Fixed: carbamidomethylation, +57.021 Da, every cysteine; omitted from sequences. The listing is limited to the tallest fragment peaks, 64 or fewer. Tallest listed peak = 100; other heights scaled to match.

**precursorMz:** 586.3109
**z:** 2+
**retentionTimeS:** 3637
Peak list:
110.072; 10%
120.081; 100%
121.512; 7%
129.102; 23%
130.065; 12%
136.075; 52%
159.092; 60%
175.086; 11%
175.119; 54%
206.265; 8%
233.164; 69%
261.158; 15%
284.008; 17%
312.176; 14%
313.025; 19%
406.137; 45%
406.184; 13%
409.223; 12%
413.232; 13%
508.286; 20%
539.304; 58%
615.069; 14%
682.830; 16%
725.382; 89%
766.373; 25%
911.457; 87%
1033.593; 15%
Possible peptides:
#1 LFWWNLHR 0.99
Modifications: none
Elemental formula: C59H78N16O10
Calculated monoisotopic mass: 1170.6087 Da
Error: -1.2 ppm
Intensity explained: 63%
Cleavages seen: 5 of 7
Protein: Prolyl 4-hydroxylase subunit alpha-3 (P4HA3, Q7Z4N8)
Residues: 493-500
Taxon: Homo sapiens
Precursor neutral mass: 1170.607 Da
Stretches of unproven order: L1-F2, N5-L6
What each peak is:
Imm-H	110.07
Imm-F	120.08
Imm-W	159.09
y1	175.12
a2	233.16
b2	261.16
y2	312.18
y4	539.30
y5	725.38
y6	911.46

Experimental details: Biological source: Homo sapiens. Fragmentation = HCD.